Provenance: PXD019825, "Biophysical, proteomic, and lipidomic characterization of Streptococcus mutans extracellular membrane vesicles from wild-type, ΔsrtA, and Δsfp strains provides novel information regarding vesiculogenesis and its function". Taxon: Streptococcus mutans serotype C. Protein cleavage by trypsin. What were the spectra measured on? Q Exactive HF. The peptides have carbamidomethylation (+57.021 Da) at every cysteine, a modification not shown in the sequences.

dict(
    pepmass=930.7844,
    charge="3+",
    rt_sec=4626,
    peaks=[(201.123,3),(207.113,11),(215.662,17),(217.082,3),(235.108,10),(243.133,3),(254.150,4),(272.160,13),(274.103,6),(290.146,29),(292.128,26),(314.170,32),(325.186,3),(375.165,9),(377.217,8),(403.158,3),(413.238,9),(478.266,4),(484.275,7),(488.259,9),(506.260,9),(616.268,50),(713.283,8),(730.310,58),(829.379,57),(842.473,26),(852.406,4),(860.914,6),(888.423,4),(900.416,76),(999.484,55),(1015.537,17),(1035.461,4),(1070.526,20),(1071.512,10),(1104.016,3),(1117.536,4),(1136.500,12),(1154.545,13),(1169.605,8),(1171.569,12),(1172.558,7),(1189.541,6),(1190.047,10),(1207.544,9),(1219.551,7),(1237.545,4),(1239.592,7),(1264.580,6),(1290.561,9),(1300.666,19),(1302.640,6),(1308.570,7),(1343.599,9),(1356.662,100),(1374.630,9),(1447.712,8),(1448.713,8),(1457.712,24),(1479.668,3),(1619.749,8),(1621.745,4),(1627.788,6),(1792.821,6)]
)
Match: ALEVATTRPETMFGDTAVAVNPNDDR
Confidence: confident
Molecular formula: C117H188N34O43S; Calculated monoisotopic mass: 2789.3290 Da; Precursor error: +0.8 ppm; Intensity explained: 58%; Backbone bonds with an ion: 15 of 25; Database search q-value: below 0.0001; From protein: Valine--tRNA ligase (valS, Q8DSL1); Position in protein: 213-238; Organism: Streptococcus mutans; Observed mass: 2789.331 Da; Order not shown by the fragments: A1-E3, T6-R8, P9-T11, G14-D15, P22-D24, D25-R26
Annotation:
217.082 → DT internal
243.133 → LE internal
254.150 → VAT-H2O internal
272.160 → VAT internal
274.103 → GDT internal
290.146 → y2
314.170 → b3
413.238 → b4
484.275 → b5
616.268 → y5
713.283 → y6-NH3
730.310 → y6
829.379 → y7
842.473 → b8
852.406 → b16-NH3^2+
860.914 → b16^2+
900.416 → y8
999.484 → y9
1070.526 → y10
1154.545 → y11-NH3
1169.605 → b11
1171.569 → y11
1189.541 → y22^2+
1190.047 → y22^2+ M+1
1300.666 → b12
1447.712 → b13
1448.713 → b13 M+1